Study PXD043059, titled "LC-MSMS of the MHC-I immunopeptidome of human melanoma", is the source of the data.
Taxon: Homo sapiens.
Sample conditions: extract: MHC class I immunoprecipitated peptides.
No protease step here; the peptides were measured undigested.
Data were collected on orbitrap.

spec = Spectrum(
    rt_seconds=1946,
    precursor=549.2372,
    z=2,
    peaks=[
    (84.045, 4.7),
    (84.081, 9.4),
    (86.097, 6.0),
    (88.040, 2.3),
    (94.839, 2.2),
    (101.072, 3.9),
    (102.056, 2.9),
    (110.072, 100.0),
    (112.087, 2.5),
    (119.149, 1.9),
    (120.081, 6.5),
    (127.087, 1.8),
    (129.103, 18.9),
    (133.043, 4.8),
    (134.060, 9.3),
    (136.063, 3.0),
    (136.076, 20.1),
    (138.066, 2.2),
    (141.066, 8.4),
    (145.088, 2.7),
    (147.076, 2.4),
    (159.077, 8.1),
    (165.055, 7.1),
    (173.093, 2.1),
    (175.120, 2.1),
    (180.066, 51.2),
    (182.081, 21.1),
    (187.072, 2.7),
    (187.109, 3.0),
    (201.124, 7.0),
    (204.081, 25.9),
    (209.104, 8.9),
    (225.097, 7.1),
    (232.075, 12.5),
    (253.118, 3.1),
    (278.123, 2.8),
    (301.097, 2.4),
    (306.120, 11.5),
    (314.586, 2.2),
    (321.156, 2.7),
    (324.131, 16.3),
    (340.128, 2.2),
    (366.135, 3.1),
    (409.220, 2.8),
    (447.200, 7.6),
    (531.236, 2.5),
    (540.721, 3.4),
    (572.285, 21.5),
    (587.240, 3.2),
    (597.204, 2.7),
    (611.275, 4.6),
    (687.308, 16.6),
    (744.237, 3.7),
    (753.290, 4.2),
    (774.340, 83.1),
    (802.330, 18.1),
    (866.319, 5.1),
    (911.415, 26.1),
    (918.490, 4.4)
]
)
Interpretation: DAHSDYARY - confident, 99%
Precursor mass error: +2.2 ppm
Share of listed intensity explained: 54%
Protein: RNA-binding protein 14 (RBM14, Q96PK6)
Location: 640-648
Interpreted peaks: a1 = 88.04 | Imm-H = 110.07 | Imm-R-NH3 = 112.09 | Imm-Y = 136.08 | a2 = 159.08 | y1 = 182.08 | b2 = 187.07 | internal AH = 209.10 | internal HS = 225.10 | b3-H2O = 306.12 | y2-NH3 = 321.16 | b3 = 324.13 | internal HSD = 340.13 | y3 = 409.22 | y7-H2O 2+ = 447.20 | precursor-NH3 2+ = 540.72 | y4 = 572.29 | y5 = 687.31 | y6 = 774.34